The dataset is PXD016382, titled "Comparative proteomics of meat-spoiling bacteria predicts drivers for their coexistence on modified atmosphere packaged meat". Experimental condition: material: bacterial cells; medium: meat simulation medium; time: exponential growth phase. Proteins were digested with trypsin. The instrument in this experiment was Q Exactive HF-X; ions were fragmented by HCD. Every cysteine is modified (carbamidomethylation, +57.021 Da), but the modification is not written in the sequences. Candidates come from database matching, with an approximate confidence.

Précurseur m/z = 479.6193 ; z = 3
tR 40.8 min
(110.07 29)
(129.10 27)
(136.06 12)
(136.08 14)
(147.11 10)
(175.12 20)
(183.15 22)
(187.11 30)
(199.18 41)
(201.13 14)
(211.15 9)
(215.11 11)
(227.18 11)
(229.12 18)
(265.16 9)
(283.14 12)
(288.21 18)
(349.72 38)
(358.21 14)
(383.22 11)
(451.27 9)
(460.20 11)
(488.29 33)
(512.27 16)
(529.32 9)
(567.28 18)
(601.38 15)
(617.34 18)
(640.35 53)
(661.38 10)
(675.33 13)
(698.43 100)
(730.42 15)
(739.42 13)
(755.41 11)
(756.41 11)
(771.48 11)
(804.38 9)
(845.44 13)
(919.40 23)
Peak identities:
| m/z | ion |
|---|---|
| 175.12 | y1 +R |
| 288.21 | y2 +L |
| 488.29 | y4 +AE |
| 601.38 | y5 +I |
| 698.43 | y6 +P |
| 349.72 | y6++ |
| 358.21 | b4 |
| 640.35 | b7 +PGQ |
| 739.42 | b8 +V |
| 283.14 | int. PGQ |
Best candidate: KASAPGQVPIAELR
Chance of being right: 99%
Competing matches: none
Chemical formula: C63H109N19O19; Theoretical neutral mass: 1435.8147 Da; Precursor mass error: +14.8 ppm; Share of listed intensity explained: 41%; Cleavages seen: 7 of 13; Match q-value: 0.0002; Organism: Carnobacterium maltaromaticum; Measured neutral mass: 1435.836 Da; Order not fixed by the main ion series: K1-A4, P5-Q7, A11-E12